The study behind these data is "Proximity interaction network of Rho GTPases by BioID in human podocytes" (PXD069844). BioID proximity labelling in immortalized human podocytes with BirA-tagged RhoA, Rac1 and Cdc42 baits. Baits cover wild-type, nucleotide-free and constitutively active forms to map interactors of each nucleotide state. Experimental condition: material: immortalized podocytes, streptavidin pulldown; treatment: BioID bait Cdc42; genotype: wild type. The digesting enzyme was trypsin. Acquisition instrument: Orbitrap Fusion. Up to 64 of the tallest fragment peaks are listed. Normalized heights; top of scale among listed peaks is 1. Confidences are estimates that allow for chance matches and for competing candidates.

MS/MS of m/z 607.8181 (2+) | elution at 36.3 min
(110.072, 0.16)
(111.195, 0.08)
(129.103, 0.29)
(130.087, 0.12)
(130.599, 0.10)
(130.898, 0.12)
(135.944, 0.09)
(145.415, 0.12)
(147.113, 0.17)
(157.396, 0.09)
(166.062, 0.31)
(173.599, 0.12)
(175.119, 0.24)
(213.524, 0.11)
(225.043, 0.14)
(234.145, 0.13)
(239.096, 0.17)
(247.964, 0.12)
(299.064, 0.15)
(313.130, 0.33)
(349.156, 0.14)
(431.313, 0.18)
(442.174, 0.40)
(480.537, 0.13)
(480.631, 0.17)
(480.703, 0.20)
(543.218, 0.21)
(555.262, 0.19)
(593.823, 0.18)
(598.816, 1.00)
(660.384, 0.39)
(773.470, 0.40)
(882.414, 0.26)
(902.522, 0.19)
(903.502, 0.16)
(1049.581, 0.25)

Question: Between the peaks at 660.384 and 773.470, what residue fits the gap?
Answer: gap=113.086; residue=leucine or isoleucine (L/I); residue mass=113.084

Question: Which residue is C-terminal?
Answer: That is arginine (R).

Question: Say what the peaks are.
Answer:
175.119 y1 +R
431.313 y3 +KK
660.384 y6 +GGD
773.470 y7 +L
902.522 y8 +E
1049.581 y9 +F
166.062 b1 +(fo)-H
313.130 b2 +F
442.174 b3 +E
555.262 b4 +L
598.816 precursor-H2O²⁺
110.072 H immonium

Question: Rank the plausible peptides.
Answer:
1) (fo)-HFELGGDKKR	0.90

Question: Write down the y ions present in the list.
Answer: y1, y3, y6, y7, y8 and y9.